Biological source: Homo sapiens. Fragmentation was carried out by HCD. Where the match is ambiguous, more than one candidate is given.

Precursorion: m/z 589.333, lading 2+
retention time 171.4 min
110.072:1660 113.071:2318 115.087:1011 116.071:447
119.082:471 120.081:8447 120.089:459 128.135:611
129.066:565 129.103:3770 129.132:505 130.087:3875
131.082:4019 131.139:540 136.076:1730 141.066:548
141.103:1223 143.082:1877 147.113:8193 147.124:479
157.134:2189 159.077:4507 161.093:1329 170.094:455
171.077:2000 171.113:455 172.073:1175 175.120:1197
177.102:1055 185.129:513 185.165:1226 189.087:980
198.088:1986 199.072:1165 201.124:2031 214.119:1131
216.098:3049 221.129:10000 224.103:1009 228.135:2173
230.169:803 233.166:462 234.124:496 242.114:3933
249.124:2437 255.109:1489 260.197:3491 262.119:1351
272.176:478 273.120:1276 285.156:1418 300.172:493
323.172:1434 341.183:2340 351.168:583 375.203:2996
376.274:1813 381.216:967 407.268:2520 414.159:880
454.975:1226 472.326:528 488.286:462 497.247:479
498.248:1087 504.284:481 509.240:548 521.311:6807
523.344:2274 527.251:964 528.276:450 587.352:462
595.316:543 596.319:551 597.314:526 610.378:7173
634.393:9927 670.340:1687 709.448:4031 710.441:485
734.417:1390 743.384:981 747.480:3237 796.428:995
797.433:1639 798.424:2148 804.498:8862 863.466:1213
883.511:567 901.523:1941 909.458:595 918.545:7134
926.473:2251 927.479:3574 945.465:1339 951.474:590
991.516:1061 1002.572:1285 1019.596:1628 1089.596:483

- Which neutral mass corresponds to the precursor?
  Neutral mass: 1176.651 Da; formula: (m/z − 1.00728) × 2.

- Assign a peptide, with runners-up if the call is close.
  ASTNGLINFIK, almost certain, 99%

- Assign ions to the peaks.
  immonium F at 120.081 | y1-H2O at 129.103 | y1-NH3 at 130.087 | a2 at 131.082 | b2-H2O at 141.066 | y1 at 147.113 | b2 at 159.077 | int. ST-CO at 161.093 | int. ST-H2O at 171.077 | int. GL at 171.113 | int. NG at 172.073 | int. ST at 189.087 | int. TN-H2O at 198.088 | int. TN at 216.098 | int. IN at 228.135 | int. NF-CO at 234.124 | b3-H2O at 242.114 | int. TNG-H2O at 255.109 | y2 at 260.197 | int. NF at 262.119 | int. TNG at 273.120 | int. NGL at 285.156 | int. INF at 375.203 | y3 at 407.268 | b5-NH3 at 414.159 | int. LINF at 488.286 | y4-NH3 at 504.284 | y4 at 521.311 | b6-NH3 at 527.251 | y5 at 634.393 | y6 at 747.480 | y7 at 804.498 | y8-NH3 at 901.523 | y8 at 918.545 | y9-NH3 at 1002.572 | y9 at 1019.596 | y10-NH3 at 1089.596